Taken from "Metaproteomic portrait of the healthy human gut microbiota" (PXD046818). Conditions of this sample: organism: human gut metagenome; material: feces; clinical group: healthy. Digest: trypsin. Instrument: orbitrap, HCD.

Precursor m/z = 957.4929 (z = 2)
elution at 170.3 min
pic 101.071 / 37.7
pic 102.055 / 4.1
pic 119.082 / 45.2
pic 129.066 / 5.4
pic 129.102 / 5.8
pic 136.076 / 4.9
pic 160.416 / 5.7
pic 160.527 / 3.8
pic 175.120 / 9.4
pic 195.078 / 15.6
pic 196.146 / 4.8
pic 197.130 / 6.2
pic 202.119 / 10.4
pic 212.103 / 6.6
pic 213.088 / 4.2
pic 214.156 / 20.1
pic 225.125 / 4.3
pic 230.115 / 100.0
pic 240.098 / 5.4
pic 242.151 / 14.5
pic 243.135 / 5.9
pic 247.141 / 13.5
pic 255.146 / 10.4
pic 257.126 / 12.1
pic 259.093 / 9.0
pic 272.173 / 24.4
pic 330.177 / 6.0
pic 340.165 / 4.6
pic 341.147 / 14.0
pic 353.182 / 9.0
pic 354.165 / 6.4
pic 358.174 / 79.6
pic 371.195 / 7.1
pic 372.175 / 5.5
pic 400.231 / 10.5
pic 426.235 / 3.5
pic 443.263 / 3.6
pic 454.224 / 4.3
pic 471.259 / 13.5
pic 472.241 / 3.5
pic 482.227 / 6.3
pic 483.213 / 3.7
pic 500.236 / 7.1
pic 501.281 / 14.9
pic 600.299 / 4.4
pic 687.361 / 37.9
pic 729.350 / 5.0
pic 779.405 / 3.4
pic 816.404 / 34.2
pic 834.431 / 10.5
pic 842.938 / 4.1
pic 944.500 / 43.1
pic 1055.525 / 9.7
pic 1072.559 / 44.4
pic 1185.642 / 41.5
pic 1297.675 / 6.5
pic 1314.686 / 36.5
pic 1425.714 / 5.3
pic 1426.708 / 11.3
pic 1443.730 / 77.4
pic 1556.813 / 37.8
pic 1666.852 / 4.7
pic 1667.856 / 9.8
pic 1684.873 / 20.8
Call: TQQIEELQKEWTQPR
Est. probability: 99%
Mods: none
Chemical formula: C83H132N24O28
Precursor mass error: +3.6 ppm
Cleavages seen: 13 of 14
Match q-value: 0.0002
Matched peaks: 101.071 -> Imm-Q, 102.055 -> Imm-E, 175.120 -> y1, 202.119 -> a2, 212.103 -> b2-H2O, 213.088 -> b2-NH3, 214.156 -> internal QI-CO, 225.125 -> internal IE-H2O, 230.115 -> b2, 242.151 -> internal QI, 243.135 -> internal IE, 255.146 -> y2-NH3, 257.126 -> internal QQ, 259.093 -> internal EE, 272.173 -> y2, 330.177 -> a3, 340.165 -> b3-H2O, 341.147 -> b3-NH3, 353.182 -> internal QIE-H2O, 354.165 -> internal IEE-H2O, 358.174 -> b3, 371.195 -> internal QIE, 372.175 -> internal IEE, 400.231 -> y3, 443.263 -> a4, 471.259 -> b4, 500.236 -> internal QIEE, 501.281 -> y4, 600.299 -> b5, 687.361 -> y5, 729.350 -> b6, 816.404 -> y6, 834.431 -> y13-NH3^2, 842.938 -> y13^2, 944.500 -> y7, 1055.525 -> y8-NH3, 1072.559 -> y8, 1185.642 -> y9, 1314.686 -> y10, 1425.714 -> y11-H2O, 1426.708 -> y11-NH3, 1443.730 -> y11, 1556.813 -> y12, 1666.852 -> y13-H2O, 1667.856 -> y13-NH3, 1684.873 -> y13